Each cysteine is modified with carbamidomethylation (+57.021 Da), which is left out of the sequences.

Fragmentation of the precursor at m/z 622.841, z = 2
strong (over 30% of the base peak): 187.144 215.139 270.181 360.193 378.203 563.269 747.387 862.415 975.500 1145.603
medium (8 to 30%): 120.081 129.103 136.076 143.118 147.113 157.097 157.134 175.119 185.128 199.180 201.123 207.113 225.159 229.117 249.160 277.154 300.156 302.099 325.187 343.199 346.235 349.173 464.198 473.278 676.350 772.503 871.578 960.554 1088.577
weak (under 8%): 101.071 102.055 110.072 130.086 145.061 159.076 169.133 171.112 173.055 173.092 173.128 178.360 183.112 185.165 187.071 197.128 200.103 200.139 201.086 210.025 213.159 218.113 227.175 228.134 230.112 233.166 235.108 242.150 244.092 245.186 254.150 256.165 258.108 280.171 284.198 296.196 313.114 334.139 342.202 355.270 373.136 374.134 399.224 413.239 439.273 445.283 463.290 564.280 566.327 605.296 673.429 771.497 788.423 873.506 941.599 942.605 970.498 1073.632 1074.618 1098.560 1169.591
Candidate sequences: {"VGLLDAIVDSDK": "99%"}
Theoretical neutral mass: 1243.6660 Da
Intensity explained: 39%
Source protein: Fatty acid oxidation complex subunit alpha (fadB, Q9KNI1)
Residues: 181-192
Organism: Vibrio cholerae
Peak annotations: 147.113 = y1 | 349.173 = y3 | 464.198 = y4 | 563.269 = y5 | 676.350 = y6 | 747.387 = y7 | 862.415 = y8 | 975.500 = y9 | 1088.577 = y10 | 1145.603 = y11 | 157.097 = b2 | 270.181 = b3 | 1098.560 = b11 | 130.086 = y1-NH3 | 129.103 = a2 | 284.198 = internal GLL | 300.156 = internal LDA | 342.202 = internal LLD | 399.224 = internal GLLD | 413.239 = internal LLDA

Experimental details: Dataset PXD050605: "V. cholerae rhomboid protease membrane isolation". The sample material stems from Vibrio cholerae O1 biovar El Tor str. N16961. Conditions of this sample: strain: N16961; material: membrane fraction; fraction: gel band 10. The proteins had been digested by trypsin. What were the spectra measured on? Orbitrap Fusion Lumos.